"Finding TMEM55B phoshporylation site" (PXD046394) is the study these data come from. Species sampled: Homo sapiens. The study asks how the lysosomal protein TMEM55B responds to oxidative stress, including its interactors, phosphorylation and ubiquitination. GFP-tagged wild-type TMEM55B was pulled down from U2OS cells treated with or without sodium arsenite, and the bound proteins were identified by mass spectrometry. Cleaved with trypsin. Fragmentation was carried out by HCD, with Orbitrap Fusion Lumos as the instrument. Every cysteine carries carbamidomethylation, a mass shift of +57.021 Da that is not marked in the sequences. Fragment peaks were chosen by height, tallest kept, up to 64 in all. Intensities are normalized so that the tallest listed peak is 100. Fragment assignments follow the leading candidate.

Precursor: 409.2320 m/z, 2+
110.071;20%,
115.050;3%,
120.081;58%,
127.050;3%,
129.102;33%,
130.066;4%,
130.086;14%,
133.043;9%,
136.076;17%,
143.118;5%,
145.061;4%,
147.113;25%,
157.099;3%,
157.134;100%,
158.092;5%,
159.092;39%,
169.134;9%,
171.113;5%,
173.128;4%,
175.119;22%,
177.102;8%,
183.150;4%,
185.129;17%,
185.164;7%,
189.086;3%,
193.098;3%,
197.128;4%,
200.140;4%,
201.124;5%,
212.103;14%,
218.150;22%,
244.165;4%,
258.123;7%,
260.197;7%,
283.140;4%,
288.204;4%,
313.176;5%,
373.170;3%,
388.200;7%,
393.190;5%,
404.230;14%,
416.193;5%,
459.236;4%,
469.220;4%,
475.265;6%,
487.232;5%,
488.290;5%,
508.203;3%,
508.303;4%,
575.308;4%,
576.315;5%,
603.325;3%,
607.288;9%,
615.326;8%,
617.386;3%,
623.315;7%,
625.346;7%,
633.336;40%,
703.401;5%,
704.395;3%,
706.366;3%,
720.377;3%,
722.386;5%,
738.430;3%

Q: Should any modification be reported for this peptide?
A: No modification to report.

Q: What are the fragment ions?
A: y1 = 147.113; y2 = 218.150; y3 = 404.230; y4 = 475.265; y5 = 576.315; y6 = 633.336; b2 = 185.129; y1-H2O = 129.102; y1-NH3 = 130.086; y2-H2O = 200.140; y2-NH3 = 201.124; y6-H2O = 615.326; a2 = 157.134; int. LG-CO = 143.118; int. LG = 171.113; int. AW = 258.123; int. GTAW = 416.193; immonium W = 159.092

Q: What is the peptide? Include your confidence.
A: ALGTAWAK
Match confidence: 99%

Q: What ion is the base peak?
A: m/z 157.134 is assigned as a2, that is, the first 2 residues (AL), charge 1+, minus CO.

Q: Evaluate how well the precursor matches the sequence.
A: Calculated m/z 409.2320 implies an error of +0.1 ppm.

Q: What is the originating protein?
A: Teneurin-2 (TENM2, Q9NT68), residues 2703 to 2710.